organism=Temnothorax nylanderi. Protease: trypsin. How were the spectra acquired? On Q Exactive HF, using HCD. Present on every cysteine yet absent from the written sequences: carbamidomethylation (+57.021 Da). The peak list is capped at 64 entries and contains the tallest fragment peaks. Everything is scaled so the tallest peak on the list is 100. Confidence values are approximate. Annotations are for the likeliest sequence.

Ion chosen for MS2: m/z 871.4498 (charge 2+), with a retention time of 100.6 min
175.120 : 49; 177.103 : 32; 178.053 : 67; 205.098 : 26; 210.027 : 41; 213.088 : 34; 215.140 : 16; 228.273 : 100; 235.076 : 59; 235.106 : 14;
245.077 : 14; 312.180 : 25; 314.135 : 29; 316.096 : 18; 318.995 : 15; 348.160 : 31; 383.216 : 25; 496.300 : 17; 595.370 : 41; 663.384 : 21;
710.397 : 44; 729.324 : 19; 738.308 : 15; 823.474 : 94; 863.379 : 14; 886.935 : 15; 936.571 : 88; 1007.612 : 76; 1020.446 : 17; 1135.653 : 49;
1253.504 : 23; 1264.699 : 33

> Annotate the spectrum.
y7 at 823.474; y8 at 936.571; y9 at 1007.612; y1 at 175.120; y10 at 1135.653; y6 at 710.397; y5 at 595.370; y11 at 1264.699; a2 at 177.103; b2 at 205.098; y2 at 312.180; y3 at 383.216; y4 at 496.300; internal DE at 245.077

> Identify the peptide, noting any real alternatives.
GFGTDEQAIIDVLAHR (near certain)